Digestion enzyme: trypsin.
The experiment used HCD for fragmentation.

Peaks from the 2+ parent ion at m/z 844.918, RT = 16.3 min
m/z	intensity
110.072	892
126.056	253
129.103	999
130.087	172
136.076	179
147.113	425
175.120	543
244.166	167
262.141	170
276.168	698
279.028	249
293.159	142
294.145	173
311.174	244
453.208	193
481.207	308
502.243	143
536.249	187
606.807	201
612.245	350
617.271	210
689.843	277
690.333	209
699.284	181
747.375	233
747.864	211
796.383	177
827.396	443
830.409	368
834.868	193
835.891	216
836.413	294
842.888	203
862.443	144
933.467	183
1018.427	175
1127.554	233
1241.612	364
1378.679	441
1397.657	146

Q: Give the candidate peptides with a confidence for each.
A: NPVHNGHALLMNDTR
Est. probability: 99%

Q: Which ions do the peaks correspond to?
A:
mz,ion
175.120,y_1 +R
276.168,y_2 +T
862.443,y_7
933.467,y_8 +A
1127.554,y_10 +GH
1241.612,y_11 +N
1378.679,y_12 +H
689.843,y_12²⁺
311.174,b_3 +NPV
827.396,b_8
293.159,b_3-H2O
294.145,b_3-NH3
836.413,p-NH3²⁺
110.072,imm. H